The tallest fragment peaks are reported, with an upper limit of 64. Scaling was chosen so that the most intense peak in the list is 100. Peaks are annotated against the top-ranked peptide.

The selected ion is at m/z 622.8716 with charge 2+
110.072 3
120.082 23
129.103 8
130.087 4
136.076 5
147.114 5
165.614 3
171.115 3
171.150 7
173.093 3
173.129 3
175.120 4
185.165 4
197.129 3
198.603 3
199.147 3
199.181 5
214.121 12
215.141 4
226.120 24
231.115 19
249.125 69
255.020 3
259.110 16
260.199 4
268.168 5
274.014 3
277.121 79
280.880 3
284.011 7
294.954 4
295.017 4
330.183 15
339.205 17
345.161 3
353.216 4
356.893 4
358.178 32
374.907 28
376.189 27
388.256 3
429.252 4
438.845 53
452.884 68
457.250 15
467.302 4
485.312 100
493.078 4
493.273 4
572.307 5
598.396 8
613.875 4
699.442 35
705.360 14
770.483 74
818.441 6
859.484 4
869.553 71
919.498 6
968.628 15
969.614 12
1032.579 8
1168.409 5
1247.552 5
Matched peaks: y(1) (147.114) | y(2) (260.199) | y(3) (388.256) | y(4) (485.312) | y(5) (598.396) | y(6) (699.442) | y(7) (770.483) | y(8) (869.553) | y(9) (968.628) | b(2) (277.121) | b(3) (376.189) | y(1)-H2O (129.103) | y(1)-NH3 (130.087) | y(4)-H2O (467.302) | b(2)-H2O (259.110) | b(3)-H2O (358.178) | b(4)-H2O (457.250) | a(2) (249.125) | int. VA (171.115) | int. VV-CO (171.150) | int. AT (173.093) | int. TL-H2O (197.129) | int. VV (199.147) | int. TL (215.141) | int. PQ (226.120) | int. LPQ (339.205) | Imm-F (120.082)
Assignment: EFVVATLPQLK (very strong, 99%)
Calculated monoisotopic mass: 1243.7176 Da
Share of listed intensity explained: 66%
Taxon: Homo sapiens
Residues the ladder does not order: E1-F2

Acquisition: The origin of the sample is Homo sapiens. Enzyme: trypsin. Fragmentation used: HCD.